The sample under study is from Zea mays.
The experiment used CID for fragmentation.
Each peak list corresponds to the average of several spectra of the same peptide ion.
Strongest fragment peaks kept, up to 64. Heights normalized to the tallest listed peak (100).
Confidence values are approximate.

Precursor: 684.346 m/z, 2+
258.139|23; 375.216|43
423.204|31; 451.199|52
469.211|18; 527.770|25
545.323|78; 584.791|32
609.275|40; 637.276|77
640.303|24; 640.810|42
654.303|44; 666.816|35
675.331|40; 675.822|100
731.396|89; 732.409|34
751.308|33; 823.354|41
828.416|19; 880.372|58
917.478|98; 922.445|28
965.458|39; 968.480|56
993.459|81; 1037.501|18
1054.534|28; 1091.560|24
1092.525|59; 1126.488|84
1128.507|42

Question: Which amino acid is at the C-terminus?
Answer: K = lysine.

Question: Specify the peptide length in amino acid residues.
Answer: 11 residues long.

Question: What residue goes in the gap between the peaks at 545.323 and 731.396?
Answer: The separation is 186.073, consistent with tryptophan (W) at residue mass 186.079.

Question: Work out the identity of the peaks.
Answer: y3 = 375.22, y5 = 545.32, y6 = 731.40, y7 = 917.48, y8 = 1054.53, y8^2 = 527.77, y9^2 = 584.79, b4 = 451.20, b5 = 637.28, b6 = 823.35, b7 = 880.37, b8 = 993.46, b9 = 1092.53, y2-18 = 258.14, y8-17 = 1037.50, y10-17^2 = 640.30, a4 = 423.20, a5 = 609.28, a8 = 965.46, precursor-18^2 = 675.33, precursor-17^2 = 675.82, y6 iso1 = 732.41

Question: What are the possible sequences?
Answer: AQNHWWGLVEK - very strong, 99%

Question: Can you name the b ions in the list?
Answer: b4, b5, b6, b7, b8 and b9.

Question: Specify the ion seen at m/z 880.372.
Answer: It is b7 at m/z 880.372: the first 7 residues (AQNHWWG), charge 1+.